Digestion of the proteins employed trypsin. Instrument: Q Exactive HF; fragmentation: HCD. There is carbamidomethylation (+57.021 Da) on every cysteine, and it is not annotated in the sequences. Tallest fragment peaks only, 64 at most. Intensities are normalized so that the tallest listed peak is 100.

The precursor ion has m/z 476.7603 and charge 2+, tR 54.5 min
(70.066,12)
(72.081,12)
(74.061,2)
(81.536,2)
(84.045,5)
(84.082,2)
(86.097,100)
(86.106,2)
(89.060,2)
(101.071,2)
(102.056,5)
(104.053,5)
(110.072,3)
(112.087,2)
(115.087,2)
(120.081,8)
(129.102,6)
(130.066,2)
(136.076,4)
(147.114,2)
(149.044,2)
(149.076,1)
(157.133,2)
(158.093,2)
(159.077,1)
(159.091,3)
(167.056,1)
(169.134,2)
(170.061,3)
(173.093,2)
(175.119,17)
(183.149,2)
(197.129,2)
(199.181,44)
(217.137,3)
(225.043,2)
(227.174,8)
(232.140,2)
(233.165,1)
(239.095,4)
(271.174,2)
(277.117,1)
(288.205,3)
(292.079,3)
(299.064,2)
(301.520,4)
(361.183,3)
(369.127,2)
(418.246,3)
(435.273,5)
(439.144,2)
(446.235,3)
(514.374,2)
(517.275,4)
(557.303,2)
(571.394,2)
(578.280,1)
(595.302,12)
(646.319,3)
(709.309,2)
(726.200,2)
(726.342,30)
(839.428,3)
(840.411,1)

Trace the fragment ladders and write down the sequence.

Precursor m/z 476.7603 at 2+ works out to 951.506 Da neutral mass.

With water plus a proton (19.018) as the starting point, the y ladder from the C-terminus reads:
y1 175.119: +156.101 = R
y2 288.205: +113.086 = L/I
y3 435.273: +147.068 = F
y4 595.302: +160.029 = C(+57.02)
y5 726.342: +131.040 = M
y6 839.428: +113.086 = L/I
Delta mass, final y ion to intact peptide (MH+): 113.09 = L/I

Matched to LIMCFLR, 951.503 Da calc. The masses do not tell L from I, so that choice is not read from the ladders.

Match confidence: very high, 99%
Peak assignments: 86.10 imm(L/I) | 104.05 imm(M) | 112.09 imm(R-NH3) | 120.08 imm(F) | 158.09 y1-NH3 | 175.12 y1 | 199.18 a2 | 227.17 b2 | 271.17 y2-NH3 | 288.21 y2 | 292.08 internal-MC | 418.25 y3-NH3 | 435.27 y3 | 439.14 internal-MCF | 578.28 y4-NH3 | 595.30 y4 | 709.31 y5-NH3 | 726.34 y5 | 839.43 y6